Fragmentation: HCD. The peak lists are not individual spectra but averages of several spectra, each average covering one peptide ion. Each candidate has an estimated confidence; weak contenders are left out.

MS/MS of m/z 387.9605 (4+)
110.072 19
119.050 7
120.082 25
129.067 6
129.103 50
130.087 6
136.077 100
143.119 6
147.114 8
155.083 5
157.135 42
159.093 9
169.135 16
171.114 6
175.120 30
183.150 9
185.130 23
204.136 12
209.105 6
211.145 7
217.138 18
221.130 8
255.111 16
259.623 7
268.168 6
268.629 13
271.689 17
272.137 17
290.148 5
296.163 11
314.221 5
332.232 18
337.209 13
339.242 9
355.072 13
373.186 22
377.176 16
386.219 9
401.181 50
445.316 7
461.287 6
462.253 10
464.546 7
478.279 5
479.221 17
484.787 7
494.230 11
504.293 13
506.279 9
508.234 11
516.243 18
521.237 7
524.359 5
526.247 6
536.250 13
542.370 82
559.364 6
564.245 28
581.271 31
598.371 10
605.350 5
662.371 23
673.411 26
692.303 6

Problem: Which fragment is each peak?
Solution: y1-H2O (129.103), y1-NH3 (130.087), Y immonium (136.077), y1 (147.114), internal AI-CO (157.135), internal PL-CO (183.150), internal AI (185.130), y2 (204.136), internal PL (211.145), b2-NH3 (255.111), y5^2 (271.689), b2 (272.137), y3-H2O (314.221), y3 (332.232), y6^2 (337.209), internal PLK (339.242), a3 (373.186), b3 (401.181), y4 (445.316), y9-NH3^2 (484.787), a4 (536.250), y5 (542.370), b4 (564.245), y6 (673.411), b5 (692.303)

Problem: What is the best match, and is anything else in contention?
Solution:
* DREYQAIMPLKGK, 99%